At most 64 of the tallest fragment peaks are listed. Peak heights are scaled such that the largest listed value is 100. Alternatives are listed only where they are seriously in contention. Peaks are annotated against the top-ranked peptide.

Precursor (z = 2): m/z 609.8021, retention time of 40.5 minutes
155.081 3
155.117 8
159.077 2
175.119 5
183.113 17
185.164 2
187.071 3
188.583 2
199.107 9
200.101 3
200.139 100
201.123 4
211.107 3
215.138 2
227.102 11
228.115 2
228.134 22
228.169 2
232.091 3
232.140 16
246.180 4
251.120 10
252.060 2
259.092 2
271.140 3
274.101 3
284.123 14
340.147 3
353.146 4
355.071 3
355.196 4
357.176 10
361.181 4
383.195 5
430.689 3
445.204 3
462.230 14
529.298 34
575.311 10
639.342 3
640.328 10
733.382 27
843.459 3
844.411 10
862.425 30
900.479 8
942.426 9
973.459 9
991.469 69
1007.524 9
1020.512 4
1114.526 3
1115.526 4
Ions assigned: 175.119 y1 +R, 232.140 y2 +G, 361.181 y3 +E, 462.230 y4 +T, 575.311 y5 +I, 733.382 y7 +GT, 862.425 y8 +E, 991.469 y9 +E, 228.134 b2 +NL, 357.176 b3 +E, 445.204 y4-NH3, 844.411 y8-H2O, 973.459 y9-H2O, 211.107 b2-NH3, 340.147 b3-NH3, 200.139 a2, 159.077 internal GT, 187.071 internal EG, 215.138 internal TI, 259.092 internal EE
Interpretation: NLEEGTITEGR - very high
Mods: none | Molecular formula: C49H83N15O21 | Monoisotopic mass: 1217.5888 Da | Precursor mass error: +0.7 ppm | Bond coverage: 8 of 10 | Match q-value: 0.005 | Source protein: Small ribosomal subunit protein bS1 (rpsA, A0A0K2G782) | Protein positions: 27-37 | Neutral mass: 1217.590 Da | Residues the ladder does not order: N1-L2, G5-T6

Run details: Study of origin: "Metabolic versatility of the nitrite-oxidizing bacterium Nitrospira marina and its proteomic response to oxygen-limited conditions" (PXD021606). The sample material stems from Nitrospira marina Nb-295. The sample: strain: Nb-295; material: cells. Proteins were subjected to digestion with trypsin. MS/MS acquired on Q Exactive.